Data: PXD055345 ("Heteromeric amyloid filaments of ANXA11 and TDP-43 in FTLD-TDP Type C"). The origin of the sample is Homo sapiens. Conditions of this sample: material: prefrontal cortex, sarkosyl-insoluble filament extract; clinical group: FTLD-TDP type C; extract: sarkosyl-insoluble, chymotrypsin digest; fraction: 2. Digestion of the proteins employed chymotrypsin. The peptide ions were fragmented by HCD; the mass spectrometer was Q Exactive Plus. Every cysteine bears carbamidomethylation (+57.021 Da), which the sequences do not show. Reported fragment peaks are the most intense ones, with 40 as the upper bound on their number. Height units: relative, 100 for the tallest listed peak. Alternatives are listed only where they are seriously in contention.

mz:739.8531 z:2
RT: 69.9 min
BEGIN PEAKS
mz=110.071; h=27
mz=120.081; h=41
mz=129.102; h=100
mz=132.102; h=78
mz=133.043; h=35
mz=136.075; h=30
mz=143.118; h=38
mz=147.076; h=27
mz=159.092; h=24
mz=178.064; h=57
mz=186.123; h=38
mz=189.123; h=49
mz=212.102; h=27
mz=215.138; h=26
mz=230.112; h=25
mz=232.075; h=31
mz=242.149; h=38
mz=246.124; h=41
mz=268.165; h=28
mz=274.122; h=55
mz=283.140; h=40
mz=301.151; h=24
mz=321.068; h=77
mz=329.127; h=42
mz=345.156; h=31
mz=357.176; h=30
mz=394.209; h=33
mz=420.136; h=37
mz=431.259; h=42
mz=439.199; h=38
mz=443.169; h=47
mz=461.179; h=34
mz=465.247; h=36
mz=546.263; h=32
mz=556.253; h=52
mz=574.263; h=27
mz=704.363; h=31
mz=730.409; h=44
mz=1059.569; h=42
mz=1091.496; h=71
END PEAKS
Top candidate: CCVSELGELGKVQ
Match probability: 0.90
Modifications: only the fixed ones | Formula: C60H103N17O22S2 | Calculated monoisotopic mass: 1477.6905 Da | Intensity explained: 19% | Bonds covered: 5 of 12 | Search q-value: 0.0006 | Measured neutral mass: 1477.692 Da | Cleavage: one end was not made by the enzyme
Annotation: 133.043 [a1+], 147.076 [y1+], 321.068 [b2+], 420.136 [b3+], 431.259 [y4+], 730.409 [y7+], 1059.569 [y10+]